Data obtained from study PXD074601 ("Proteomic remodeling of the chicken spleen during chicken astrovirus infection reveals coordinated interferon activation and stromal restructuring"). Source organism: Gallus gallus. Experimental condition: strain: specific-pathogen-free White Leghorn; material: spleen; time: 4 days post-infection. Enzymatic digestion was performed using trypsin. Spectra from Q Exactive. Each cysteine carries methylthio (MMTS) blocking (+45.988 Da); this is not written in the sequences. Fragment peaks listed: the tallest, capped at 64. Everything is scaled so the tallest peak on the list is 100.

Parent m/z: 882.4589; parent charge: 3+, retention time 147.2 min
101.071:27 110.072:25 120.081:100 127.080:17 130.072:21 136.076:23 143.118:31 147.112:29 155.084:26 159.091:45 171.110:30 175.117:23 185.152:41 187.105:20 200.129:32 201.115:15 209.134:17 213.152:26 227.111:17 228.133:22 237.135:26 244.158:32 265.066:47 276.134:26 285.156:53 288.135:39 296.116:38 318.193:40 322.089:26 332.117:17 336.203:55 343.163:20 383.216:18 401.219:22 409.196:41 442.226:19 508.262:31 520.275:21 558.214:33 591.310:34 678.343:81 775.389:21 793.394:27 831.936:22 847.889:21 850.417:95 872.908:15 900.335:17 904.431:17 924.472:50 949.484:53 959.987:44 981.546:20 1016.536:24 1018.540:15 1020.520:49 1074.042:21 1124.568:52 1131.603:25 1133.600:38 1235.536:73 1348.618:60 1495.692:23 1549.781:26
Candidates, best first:
  GLNITDLAGQLSTDDLNSLIAHAHR (0.99)
PTMs: none; Precursor error: -0.8 ppm; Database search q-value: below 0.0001; Protein match: MICOS complex subunit MIC60 (IMMT, A0A8V0Z4N2); Residues: 373-397; Neutral mass: 2644.355 Da; Order taken from the database: G1-L2, G9-Q10, S12-L16, N17-I20, A23-H24
Explained peaks: 101.07 -> imm(Q) | 110.07 -> imm(H) | 143.12 -> a2 | 171.11 -> b2 | 175.12 -> y1 | 285.16 -> b3 | 343.16 -> DLN internal | 383.22 -> y3 | 520.28 -> y4 | 591.31 -> y5 | 775.39 -> y14++ | 831.94 -> y15++ | 924.47 -> y17++ | 959.99 -> y18++ | 1016.54 -> y19++ | 1018.54 -> y9 | 1074.04 -> y20++ | 1124.57 -> y21++ | 1549.78 -> y14